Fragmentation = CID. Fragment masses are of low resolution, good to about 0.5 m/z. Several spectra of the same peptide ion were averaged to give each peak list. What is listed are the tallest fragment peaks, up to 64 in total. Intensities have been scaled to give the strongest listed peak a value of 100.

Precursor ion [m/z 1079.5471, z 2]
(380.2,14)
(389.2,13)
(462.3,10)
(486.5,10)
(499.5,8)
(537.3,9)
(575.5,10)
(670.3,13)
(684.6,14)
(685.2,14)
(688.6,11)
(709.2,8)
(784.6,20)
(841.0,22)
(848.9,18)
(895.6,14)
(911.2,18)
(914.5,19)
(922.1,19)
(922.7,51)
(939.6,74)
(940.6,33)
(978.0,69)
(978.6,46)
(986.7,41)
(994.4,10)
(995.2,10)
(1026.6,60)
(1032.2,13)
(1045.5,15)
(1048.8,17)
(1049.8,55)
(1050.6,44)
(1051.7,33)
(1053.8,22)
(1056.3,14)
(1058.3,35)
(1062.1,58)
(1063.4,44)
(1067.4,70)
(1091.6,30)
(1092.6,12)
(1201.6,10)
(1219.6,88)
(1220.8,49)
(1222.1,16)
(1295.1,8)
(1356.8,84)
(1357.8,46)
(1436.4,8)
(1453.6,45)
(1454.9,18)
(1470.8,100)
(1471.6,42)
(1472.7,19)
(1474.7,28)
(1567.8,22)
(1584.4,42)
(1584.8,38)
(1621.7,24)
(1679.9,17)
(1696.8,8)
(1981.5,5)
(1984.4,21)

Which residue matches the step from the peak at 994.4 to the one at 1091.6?
Subtraction gives 97.2, which matches the residue mass of proline (P) (97.1).

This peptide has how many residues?
Its length is 18 residues.

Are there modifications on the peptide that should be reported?
Nope.

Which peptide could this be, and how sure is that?
1. GEQFLINHKPFYFTGFGR, 0.99

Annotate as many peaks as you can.
462.3 b4, 537.3 y5, 575.5 b5, 684.6 y6, 688.6 b6, 784.6 b7-H2O, 848.9 y14^2, 922.7 y15^2, 939.6 b8, 940.6 b8+i, 986.7 y16^2, 994.4 y8, 1067.4 b9, 1091.6 y9, 1092.6 y9+i, 1201.6 y10-H2O, 1219.6 y10, 1356.8 y11, 1357.8 y11+i, 1470.8 y12, 1474.7 b12, 1621.7 b13, 1679.9 y14-NH3, 1696.8 y14

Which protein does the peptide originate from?
Beta-glucuronidase (uidA, P05804), residues 278 to 295.

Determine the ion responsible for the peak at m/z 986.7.
Identity of m/z 986.7: y16^2 - the last 16 residues (QFLINHKPFYFTGFGR), charge 2+.

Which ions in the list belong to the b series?
b4, b5, b6, b8, b9, b12 and b13.